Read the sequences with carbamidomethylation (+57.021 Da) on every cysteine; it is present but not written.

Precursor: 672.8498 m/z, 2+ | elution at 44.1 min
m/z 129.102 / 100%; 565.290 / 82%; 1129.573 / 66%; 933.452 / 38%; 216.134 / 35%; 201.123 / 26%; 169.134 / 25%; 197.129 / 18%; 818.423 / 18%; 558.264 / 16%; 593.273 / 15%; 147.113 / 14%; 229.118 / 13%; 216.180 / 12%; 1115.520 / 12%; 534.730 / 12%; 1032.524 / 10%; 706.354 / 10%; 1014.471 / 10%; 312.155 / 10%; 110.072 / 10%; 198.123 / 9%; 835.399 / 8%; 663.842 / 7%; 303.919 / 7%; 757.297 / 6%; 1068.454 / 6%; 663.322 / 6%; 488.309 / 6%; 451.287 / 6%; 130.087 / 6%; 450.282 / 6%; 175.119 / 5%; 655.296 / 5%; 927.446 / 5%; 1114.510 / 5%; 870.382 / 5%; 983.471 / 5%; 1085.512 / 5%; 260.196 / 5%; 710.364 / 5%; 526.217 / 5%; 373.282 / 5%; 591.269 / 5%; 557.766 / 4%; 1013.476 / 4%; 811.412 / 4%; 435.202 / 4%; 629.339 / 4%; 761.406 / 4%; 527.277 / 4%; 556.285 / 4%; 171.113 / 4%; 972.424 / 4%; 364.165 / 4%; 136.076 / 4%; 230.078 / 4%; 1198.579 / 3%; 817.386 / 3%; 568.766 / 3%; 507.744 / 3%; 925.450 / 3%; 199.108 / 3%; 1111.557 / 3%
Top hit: SKPVDGGTDDIIK, high, 90%
Precursor error: -6.1 ppm
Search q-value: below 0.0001
Precursor neutral mass: 1343.685 Da
Residues the ladder does not order: G7-D9
Peak labels: y1-H2O at 129.102; y1-NH3 at 130.087; y1 at 147.113; internal PV-CO at 169.134; internal PV at 197.129; b2-H2O at 198.123; b2-NH3 at 199.108; internal DI-CO at 201.123; b2 at 216.134; internal DI at 229.118; internal DGG at 230.078; y2 at 260.196; internal PVD at 312.155; y3 at 373.282; y4 at 488.309; b5 at 527.277; y11-H2O^2 at 556.285; y11^2 at 565.290; y12^2 at 629.339; parent-H2O^2 at 663.842; y7 at 761.406; y8 at 818.423; y9 at 933.452; b10 at 972.424; y10 at 1032.524; b11 at 1085.512; y11-H2O at 1111.557; y11 at 1129.573; b12 at 1198.579

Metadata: The sample comes from Mus musculus. The sample: genotype: wild type; health: healthy. Enzyme: trypsin. Data were collected with HCD fragmentation on Q Exactive HF-X.